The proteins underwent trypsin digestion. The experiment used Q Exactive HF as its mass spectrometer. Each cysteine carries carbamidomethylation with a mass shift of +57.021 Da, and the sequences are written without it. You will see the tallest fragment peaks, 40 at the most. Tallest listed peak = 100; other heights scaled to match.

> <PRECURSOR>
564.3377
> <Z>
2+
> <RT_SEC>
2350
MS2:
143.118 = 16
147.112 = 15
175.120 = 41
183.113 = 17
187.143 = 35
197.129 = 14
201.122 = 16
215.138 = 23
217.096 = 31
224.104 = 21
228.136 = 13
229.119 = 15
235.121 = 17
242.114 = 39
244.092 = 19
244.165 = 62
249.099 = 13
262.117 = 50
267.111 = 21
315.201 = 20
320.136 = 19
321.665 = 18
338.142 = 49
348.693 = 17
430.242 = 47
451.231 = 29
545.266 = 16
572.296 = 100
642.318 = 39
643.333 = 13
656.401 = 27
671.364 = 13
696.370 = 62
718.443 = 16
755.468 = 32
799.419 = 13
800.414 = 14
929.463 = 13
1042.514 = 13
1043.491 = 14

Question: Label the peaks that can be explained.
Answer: y1 (147.112) | b3-H2O (242.114) | y2 (244.165) | y3 (315.201) | y6 (656.401) | y7 (755.468)

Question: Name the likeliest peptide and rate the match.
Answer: GTTLVVELAPK [almost certain]

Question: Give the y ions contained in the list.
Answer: y1, y2, y3, y6 and y7.

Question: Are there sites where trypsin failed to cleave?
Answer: Zero.

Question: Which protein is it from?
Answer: ADAMTS-like protein 1 (ADAMTSL1, Q8N6G6), residues 127 to 137.

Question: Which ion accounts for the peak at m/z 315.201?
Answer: What appears at m/z 315.201 is y3, namely the last 3 residues (APK), charge 1+.